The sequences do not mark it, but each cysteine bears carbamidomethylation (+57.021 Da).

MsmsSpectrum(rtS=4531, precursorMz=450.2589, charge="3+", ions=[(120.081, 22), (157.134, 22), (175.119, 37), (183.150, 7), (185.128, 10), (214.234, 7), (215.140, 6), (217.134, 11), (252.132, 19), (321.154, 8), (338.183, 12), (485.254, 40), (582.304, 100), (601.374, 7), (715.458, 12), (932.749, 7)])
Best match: IPATVTALPFYR
Chance of being right: 90%
Could also be: -
PTMs: none
Molecular formula: C65H101N15O16
Error: -0.1 ppm
Bonds covered: 4 of 11
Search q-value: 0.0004
Precursor neutral mass: 1347.755 Da
Residues the ladder does not order: I1-L8
Ions assigned: {"y4": 582.304, "y3": 485.254, "y1": 175.119, "F immonium": 120.081, "int. AL-CO": 157.134, "y2": 338.183, "int. AL": 185.128, "y2-NH3": 321.154, "a2": 183.150}

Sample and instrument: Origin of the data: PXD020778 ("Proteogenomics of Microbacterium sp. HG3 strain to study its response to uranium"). Material from Microbacterium sp. was analysed. Recorded for this sample: strain: HG3. The digest was prepared with trypsin. The measurements were made on Q Exactive HF.